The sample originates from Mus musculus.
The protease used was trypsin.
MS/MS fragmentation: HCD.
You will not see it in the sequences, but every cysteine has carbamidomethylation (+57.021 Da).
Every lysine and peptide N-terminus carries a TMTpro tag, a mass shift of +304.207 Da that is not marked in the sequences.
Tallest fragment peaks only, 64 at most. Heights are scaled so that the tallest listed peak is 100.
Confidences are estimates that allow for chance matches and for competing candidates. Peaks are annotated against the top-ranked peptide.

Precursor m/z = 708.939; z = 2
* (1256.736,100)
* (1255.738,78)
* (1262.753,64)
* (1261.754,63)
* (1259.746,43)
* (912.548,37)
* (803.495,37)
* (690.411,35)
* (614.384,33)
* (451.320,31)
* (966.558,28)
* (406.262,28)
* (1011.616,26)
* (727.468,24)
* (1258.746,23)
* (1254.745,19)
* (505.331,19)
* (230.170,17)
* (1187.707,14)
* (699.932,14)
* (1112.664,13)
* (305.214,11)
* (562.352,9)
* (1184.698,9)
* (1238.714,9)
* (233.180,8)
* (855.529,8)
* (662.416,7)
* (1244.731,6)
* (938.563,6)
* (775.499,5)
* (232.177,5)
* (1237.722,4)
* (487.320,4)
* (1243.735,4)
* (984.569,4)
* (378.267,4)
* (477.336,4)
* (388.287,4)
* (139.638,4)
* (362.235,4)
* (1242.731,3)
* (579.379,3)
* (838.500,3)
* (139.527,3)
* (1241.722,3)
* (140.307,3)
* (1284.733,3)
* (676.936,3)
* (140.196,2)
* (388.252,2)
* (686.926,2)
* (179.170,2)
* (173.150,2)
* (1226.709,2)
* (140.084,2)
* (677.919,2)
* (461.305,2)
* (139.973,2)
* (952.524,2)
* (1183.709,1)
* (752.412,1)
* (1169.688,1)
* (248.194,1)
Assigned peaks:
ion	m/z
y5	912.548
b5	803.495
b4	690.411
y2	614.384
y1	451.320
b6	966.558
b1	406.262
y6	1011.616
y3	727.468
b2	505.331
p-H2O(2+)	699.932
tag ion	305.214
b3	562.352
y4	855.529
a4	662.416
a6	938.563
a5	775.499
b2-H2O	487.320
a1	378.267
a2	477.336
y4-NH3	838.500
Interpretation: TVGQLYK, 99%
Modifications: only the fixed ones
Molecular formula: C53[13C]14H111N11[15N]4O17
Bond coverage: 6 of 6
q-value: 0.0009
Measured neutral mass: 1415.863 Da
Stretches of unproven order: none